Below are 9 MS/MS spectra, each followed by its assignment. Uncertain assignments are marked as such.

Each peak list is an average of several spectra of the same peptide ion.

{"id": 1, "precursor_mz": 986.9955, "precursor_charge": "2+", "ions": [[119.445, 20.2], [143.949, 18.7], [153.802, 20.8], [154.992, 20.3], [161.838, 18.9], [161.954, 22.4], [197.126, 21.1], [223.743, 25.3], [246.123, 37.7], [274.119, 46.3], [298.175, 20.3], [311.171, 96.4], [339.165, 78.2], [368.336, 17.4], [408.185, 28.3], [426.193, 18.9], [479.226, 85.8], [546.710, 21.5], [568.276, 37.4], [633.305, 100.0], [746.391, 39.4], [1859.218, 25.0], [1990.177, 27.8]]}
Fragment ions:
- 633.31: y(5)
- 746.39: y(6) +L
- 339.17: b(4)
- 426.19: b(5) +S
- 568.28: b(7) +AA
- 408.19: b(5)-H2O
- 479.23: b(6)-H2O
- 311.17: a(4)
- 246.12: internal SW-CO
- 274.12: internal SW
- 298.18: internal PIS
Proposed sequence: Q(pyro)GAVSAAPFGSASILPISWM [fairly confident]
Source protein: Glycine dehydrogenase (decarboxylating) (gcvP, P33195)

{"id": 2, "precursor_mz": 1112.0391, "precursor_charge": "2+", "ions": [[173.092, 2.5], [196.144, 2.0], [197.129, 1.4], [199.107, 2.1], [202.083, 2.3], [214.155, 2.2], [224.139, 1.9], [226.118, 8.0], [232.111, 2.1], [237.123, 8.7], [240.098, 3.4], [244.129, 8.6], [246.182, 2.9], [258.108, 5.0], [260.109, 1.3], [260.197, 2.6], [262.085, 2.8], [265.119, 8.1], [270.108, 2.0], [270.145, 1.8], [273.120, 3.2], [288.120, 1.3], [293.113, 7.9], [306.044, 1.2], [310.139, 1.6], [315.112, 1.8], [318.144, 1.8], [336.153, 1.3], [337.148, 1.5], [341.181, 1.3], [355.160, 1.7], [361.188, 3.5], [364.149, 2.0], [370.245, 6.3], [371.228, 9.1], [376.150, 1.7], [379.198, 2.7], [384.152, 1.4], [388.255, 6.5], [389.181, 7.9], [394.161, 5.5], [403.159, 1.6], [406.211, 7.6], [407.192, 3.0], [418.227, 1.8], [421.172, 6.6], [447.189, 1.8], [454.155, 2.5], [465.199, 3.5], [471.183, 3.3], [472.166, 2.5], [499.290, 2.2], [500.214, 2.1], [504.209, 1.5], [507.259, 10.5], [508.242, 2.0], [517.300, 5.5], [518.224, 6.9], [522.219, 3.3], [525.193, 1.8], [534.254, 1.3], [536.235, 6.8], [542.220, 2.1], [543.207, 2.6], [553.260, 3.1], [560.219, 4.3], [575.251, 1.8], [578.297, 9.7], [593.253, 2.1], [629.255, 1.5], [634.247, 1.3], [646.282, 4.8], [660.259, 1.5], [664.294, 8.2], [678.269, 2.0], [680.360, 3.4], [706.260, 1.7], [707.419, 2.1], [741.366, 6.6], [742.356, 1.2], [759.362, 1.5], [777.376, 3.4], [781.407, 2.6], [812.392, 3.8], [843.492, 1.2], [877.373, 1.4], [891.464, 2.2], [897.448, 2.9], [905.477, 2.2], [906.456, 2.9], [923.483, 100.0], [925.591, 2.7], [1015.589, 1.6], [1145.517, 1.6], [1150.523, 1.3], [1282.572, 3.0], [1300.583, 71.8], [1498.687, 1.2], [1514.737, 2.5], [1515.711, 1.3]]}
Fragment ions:
- 246.18: y(2) +VK
- 406.21: y(3) +C(cam)
- 507.26: y(4) +T
- 578.30: y(5) +A
- 741.37: y(6) +Y
- 812.39: y(7) +A
- 1300.58: y(12)
- 923.48: b(8)
- 389.18: y(3)-NH3
- 1282.57: y(12)-H2O
- 905.48: b(8)-H2O
- 906.46: b(8)-NH3
- 173.09: internal AT
- 202.08: internal SN
- 232.11: internal C(cam)V-CO
- 260.11: internal C(cam)V
- 262.09: internal TC(cam)
- 270.11: internal ASE-H2O
- 273.12: internal SNA
- 288.12: internal ASE
- 318.14: internal YAT-H2O
- 336.15: internal YAT
- 407.19: internal AYAT
Proposed sequence: QNPLNN(deam)IKASESNAYATC(cam)VK [tentative]; QN(deam)PLNNIKASESNAYATC(cam)VK [doubtful]; QNPLN(deam)NIKASESNAYATC(cam)VK [doubtful]
Too few site-determining ions to place the modification firmly.

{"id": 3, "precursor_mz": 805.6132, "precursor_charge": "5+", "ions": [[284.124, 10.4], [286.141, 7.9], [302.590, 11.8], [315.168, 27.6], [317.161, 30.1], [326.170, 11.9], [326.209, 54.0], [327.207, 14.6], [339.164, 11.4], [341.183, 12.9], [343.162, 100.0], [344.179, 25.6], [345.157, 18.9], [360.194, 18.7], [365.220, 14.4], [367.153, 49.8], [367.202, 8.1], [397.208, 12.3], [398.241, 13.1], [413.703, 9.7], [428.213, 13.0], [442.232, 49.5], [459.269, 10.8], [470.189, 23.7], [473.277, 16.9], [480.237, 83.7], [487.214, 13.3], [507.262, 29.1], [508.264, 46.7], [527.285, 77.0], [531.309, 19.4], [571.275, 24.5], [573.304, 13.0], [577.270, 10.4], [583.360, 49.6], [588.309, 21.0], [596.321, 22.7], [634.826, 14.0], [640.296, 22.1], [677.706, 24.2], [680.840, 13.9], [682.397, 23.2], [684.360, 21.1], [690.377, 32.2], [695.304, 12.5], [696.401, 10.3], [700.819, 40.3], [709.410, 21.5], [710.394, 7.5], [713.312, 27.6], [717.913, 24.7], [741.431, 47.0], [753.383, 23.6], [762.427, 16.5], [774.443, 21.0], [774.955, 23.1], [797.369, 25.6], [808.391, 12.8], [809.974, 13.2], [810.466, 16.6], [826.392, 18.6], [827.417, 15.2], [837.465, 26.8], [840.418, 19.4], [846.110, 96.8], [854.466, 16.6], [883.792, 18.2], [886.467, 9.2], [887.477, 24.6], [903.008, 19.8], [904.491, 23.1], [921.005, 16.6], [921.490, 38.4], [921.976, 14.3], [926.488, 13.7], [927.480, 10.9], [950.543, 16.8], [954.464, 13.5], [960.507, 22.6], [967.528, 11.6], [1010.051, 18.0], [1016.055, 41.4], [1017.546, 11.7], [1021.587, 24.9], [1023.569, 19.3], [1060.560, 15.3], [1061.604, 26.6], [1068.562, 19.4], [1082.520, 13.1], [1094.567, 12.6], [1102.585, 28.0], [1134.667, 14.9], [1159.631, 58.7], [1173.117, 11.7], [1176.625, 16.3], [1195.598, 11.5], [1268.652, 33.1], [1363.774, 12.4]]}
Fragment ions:
- 459.27: y(4)
- 596.32: y(5) +H
- 709.41: y(6) +L
- 837.47: y(7) +Q
- 950.54: y(8) +L
- 1021.59: y(9) +A
- 1134.67: y(10) +L
- 1363.77: y(12) +TQ
- 682.40: y(12) 2+
- 717.91: y(13) 2+ +A
- 774.44: y(14) 2+ +L
- 809.97: y(15) 2+ +A
- 903.01: y(17) 2+ +DA
- 967.53: y(18) 2+ +E
- 1016.06: y(19) 2+ +P
- 677.71: y(19) 3+
- 487.21: b(5)
- 713.31: b(7) +PE
- 826.39: b(8) +I
- 954.46: b(9) +Q
- 1082.52: b(10) +Q
- 1195.60: b(11) +L
- 470.19: b(5)-NH3
- 695.30: b(7)-H2O
- 808.39: b(8)-H2O
- 327.21: internal AALA
- 428.21: internal QVAE
- 507.26: internal QLHQ
- 774.96: y(14) 2+ M+1
- 810.47: y(15) 2+ M+1
Proposed sequence: QAADTPEIQQLQQQVAEN(deam)PEDAALATQLALQLHQVGR [fairly confident]
Source protein: Chaperedoxin (cnoX, P77395)

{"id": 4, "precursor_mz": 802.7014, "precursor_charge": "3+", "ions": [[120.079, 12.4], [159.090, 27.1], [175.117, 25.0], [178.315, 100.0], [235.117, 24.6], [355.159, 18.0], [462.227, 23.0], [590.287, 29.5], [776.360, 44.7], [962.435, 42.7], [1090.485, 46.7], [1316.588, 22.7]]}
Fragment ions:
- 175.12: y(1) +R
- 462.23: y(4) +ATD
- 590.29: y(5) +Q
- 776.36: y(6) +W
- 962.44: y(7) +W
- 235.12: b(2) +PH
- 1090.49: b(9)
- 1316.59: b(11) +PE
- 355.16: internal PEQ
- 159.09: immonium W
Proposed sequence: PHPLWSEQDPEQWWQATDR [fairly confident]
Source protein: Xylulose kinase (xylB, P09099)

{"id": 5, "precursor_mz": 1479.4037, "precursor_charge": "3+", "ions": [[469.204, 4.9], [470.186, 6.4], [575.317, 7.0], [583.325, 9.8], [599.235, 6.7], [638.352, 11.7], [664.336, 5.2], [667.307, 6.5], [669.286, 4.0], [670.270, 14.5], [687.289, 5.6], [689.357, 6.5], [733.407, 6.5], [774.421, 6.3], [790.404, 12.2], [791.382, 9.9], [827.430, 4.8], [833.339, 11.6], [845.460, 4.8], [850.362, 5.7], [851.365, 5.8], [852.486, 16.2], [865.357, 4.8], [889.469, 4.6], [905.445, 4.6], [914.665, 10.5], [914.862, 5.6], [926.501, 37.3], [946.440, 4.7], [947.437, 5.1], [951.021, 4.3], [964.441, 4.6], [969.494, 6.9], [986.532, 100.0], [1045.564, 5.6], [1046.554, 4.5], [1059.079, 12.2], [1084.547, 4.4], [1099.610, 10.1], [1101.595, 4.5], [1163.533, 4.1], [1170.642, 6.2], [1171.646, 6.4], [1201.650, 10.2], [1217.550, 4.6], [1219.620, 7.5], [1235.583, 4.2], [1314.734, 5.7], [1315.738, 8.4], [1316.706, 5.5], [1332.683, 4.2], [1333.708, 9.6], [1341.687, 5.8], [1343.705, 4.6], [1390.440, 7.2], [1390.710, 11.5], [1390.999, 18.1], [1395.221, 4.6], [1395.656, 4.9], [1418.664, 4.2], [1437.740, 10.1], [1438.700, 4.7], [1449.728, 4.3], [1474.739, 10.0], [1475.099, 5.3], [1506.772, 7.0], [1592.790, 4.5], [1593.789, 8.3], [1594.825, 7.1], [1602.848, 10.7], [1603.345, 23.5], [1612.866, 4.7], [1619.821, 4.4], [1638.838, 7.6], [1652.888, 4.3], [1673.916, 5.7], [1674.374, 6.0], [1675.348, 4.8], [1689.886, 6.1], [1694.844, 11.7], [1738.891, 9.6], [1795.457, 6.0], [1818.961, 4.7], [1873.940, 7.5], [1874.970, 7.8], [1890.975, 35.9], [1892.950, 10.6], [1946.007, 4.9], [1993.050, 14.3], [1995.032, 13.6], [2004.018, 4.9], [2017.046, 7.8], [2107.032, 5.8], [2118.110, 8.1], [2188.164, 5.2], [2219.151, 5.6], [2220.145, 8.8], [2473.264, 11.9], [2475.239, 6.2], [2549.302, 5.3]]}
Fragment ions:
- 575.32: y(7)
- 689.36: y(8) +N
- 790.40: y(9) +T
- 889.47: y(10) +V
- 986.53: y(11) +P
- 1099.61: y(12) +I
- 1170.64: y(13) +A
- 1333.71: y(14) +Y
- 1592.79: y(17) +SGD
- 470.19: b(5)
- 599.24: b(6) +E
- 670.27: b(7) +A
- 833.34: b(8) +Y
- 1217.55: b(12)
- 969.49: y(11)-NH3
- 1316.71: y(14)-NH3
- 1874.97: y(38)-H2O 2+
- 1171.65: y(13) M+1
- 1593.79: y(17) M+1
Proposed sequence: Q(pyro)VSGDEAYLEAAPLAELHAPAGM(ox)ILPVTSGDYAIPVTNGSGAVGK [fairly confident]
Source protein: Outer membrane protein assembly factor BamC (bamC, P0A903)

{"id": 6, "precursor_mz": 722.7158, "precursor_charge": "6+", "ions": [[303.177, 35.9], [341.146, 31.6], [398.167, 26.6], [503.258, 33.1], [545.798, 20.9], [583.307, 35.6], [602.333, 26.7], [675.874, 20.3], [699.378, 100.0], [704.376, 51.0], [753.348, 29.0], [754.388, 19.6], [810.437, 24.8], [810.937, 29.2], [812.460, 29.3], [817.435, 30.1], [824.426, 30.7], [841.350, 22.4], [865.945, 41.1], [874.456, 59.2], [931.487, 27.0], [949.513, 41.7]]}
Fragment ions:
- 303.18: y(2) +QR
- 503.26: y(4) +AE
- 602.33: y(5) +V
- 699.38: y(6) +P
- 812.46: y(7) +L
- 949.51: y(8) +H
- 810.44: y(14) 2+
- 824.43: y(22) 3+
- 545.80: b(9) 2+
- 675.87: b(11) 2+ +LF
- 704.38: b(12) 2+ +G
- 817.44: b(14) 2+ +PE
- 874.46: b(15) 2+ +N
- 583.31: b(15) 3+
- 865.95: b(15)-NH3 2+
- 341.15: internal PEN
- 398.17: internal GPEN
- 810.94: y(14) 2+ M+1
Proposed sequence: QRLFLTHGHLFGPENLPALNQNDVLVYGHTHLPVAEQR [fairly confident]
Source protein: Phosphodiesterase YfcE (yfcE, P67095)

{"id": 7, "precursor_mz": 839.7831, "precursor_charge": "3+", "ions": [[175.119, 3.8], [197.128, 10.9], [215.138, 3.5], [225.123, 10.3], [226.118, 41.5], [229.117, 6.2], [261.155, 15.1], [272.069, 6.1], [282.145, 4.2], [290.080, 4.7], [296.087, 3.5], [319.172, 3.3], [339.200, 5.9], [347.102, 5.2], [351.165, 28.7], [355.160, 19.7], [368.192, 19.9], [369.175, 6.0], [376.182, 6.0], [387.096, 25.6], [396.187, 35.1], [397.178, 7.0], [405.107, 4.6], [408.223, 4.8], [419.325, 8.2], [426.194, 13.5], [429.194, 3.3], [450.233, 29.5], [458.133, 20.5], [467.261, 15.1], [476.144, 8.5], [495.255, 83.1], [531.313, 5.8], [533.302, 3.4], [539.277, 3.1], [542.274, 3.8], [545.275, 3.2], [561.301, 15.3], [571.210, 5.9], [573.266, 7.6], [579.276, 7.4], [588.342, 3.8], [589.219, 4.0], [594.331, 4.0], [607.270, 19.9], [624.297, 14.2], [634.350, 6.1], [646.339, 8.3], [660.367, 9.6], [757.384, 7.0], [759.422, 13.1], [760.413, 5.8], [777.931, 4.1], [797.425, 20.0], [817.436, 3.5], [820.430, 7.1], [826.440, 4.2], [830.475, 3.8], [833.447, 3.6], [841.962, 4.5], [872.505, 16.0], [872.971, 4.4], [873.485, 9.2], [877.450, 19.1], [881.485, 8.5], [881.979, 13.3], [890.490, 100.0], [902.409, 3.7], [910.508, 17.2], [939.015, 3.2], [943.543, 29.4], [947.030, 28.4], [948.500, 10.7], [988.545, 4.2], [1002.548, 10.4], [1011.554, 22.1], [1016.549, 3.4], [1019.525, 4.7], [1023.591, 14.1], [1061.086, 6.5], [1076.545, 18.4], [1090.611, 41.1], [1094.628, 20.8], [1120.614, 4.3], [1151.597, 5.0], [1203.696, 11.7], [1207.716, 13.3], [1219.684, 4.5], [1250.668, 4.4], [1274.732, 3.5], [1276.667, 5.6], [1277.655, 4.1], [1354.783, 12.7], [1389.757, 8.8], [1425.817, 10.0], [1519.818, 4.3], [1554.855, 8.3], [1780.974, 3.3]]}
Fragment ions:
- 261.16: y(2) +NK
- 376.18: y(3) +D
- 561.30: y(5) +GK
- 660.37: y(6) +V
- 797.43: y(7) +H
- 910.51: y(8) +L
- 1023.59: y(9) +I
- 1094.63: y(10) +A
- 1207.72: y(11) +L
- 1354.78: y(12) +F
- 1425.82: y(13) +A
- 1554.86: y(14) +E
- 777.93: y(14) 2+
- 841.96: y(15) 2+ +Q
- 890.49: y(16) 2+ +P
- 947.03: y(17) 2+ +L
- 1011.55: y(18) 2+ +E
- 1061.09: y(19) 2+ +V
- 225.12: b(2) +Q(pyro)I
- 282.15: b(3) +G
- 833.45: y(15)-NH3 2+
- 881.49: y(16)-H2O 2+
- 881.98: y(16)-NH3 2+
- 1002.55: y(18)-H2O 2+
- 607.27: b(6)-H2O
- 197.13: a(2)
- 339.20: internal LPQ
- 355.16: internal PQE
- 426.19: internal PQEA
- 573.27: internal PQEAF
Proposed sequence: Q(pyro)IGN(deam)VELPQEAFLAILHVGKDNK [confident]
Source protein: Elongation factor 4 (lepA, P60785)

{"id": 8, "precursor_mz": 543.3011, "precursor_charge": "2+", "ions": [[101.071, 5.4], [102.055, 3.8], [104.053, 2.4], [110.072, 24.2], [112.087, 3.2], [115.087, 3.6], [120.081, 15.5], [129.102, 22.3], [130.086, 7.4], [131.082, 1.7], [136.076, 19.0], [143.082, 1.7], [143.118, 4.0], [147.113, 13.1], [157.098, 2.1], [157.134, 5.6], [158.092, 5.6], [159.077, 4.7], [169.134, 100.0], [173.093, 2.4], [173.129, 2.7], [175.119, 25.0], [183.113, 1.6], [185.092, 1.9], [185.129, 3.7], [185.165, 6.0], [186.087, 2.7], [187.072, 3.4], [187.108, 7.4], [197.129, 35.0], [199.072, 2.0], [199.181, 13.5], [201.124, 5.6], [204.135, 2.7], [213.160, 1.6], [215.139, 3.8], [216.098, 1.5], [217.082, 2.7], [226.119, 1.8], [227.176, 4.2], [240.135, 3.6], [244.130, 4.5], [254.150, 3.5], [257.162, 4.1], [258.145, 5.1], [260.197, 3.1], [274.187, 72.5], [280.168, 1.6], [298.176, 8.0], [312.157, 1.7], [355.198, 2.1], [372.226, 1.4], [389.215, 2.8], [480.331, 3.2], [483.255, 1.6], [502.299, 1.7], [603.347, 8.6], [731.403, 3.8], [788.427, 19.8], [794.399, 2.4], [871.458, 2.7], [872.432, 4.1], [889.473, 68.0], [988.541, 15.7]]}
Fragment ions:
- 175.12: y(1) +R
- 274.19: y(2) +V
- 389.22: y(3) +D
- 502.30: y(4) +L
- 603.35: y(5) +T
- 731.40: y(6) +Q
- 788.43: y(7) +G
- 889.47: y(8) +T
- 988.54: y(9) +V
- 197.13: b(2) +PV
- 298.18: b(3) +T
- 355.20: b(4) +G
- 483.26: b(5) +Q
- 158.09: y(1)-NH3
- 257.16: y(2)-NH3
- 871.46: y(8)-H2O
- 280.17: b(3)-H2O
- 794.40: b(8)-H2O
- 169.13: a(2)
- 131.08: internal TG-CO
- 159.08: internal TG
- 173.13: internal VT-CO
- 183.11: internal VT-H2O
- 186.09: internal GQ
- 201.12: internal VT
- 215.14: internal TL
- 240.14: internal VTG-H2O
- 258.15: internal VTG
- 101.07: immonium Q
- 112.09: immonium R-NH3
Proposed sequence: PVTGQTLDVR [confident]
Source protein: Glycolate oxidase subunit GlcE (glcE, P52073)

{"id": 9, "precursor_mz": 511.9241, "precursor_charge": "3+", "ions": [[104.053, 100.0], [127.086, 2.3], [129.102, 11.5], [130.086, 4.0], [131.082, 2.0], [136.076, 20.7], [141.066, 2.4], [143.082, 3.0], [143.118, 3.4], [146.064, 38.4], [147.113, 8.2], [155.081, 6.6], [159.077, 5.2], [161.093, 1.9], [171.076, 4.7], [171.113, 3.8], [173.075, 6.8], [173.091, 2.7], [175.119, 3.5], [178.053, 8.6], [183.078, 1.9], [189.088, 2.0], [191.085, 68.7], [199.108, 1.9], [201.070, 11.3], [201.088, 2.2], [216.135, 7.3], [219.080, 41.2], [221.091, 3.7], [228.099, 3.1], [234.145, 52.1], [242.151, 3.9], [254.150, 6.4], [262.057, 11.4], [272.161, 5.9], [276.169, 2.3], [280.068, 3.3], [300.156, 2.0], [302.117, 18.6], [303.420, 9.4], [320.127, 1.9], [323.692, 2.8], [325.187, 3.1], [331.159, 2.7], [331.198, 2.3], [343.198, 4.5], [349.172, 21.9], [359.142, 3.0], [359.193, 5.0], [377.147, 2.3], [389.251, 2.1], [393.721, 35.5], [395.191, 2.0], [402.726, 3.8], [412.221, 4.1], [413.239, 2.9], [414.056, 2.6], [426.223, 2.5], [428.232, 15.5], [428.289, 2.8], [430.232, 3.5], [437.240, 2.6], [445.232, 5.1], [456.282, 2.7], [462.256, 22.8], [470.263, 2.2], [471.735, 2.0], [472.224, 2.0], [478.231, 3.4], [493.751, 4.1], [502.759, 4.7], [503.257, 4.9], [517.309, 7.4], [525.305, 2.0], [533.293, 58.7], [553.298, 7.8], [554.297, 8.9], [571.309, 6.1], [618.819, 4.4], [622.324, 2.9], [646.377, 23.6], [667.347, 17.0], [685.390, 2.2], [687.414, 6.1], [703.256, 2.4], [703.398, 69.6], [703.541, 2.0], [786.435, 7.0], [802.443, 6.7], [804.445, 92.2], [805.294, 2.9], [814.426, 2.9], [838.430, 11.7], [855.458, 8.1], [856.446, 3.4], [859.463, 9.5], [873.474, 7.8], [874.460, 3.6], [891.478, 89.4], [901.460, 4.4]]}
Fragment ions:
- 147.11: y(1) +K
- 234.15: y(2) +S
- 349.17: y(3) +D
- 462.26: y(4) +L
- 533.29: y(5) +A
- 646.38: y(6) +L
- 323.69: y(6) 2+
- 703.40: y(7) +G
- 804.45: y(8) +T
- 402.73: y(8) 2+
- 891.48: y(9) +S
- 129.10: y(1)-H2O
- 130.09: y(1)-NH3
- 216.14: y(2)-H2O
- 331.16: y(3)-H2O
- 445.23: y(4)-NH3
- 685.39: y(7)-H2O
- 343.20: y(7)-H2O 2+
- 786.44: y(8)-H2O
- 393.72: y(8)-H2O 2+
- 873.47: y(9)-H2O
- 437.24: y(9)-H2O 2+
- 502.76: y(10)-H2O 2+
- 131.08: internal TG-CO
- 141.07: internal TG-H2O
- 143.12: internal GL-CO
- 159.08: internal TG
- 161.09: internal ST-CO
- 171.08: internal ST-H2O
- 171.11: internal GL
- 189.09: internal ST
- 191.09: internal MS-CO
- 201.07: internal MS-H2O
- 219.08: internal MS
- 242.15: internal GLA
- 254.15: internal TGL-H2O
- 272.16: internal TGL
- 300.16: internal ALD
- 302.12: internal MST-H2O
- 320.13: internal MST
- 359.19: internal STGL
- 377.15: internal MSTG
- 413.24: internal LALD
- 104.05: immonium M
- 503.26: y(10)-H2O 2+ M+1
Proposed sequence: Q(pyro)NTGKMSTGLALDSK [confident]

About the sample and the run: The sample comes from Escherichia coli. The method of fragmentation was HCD.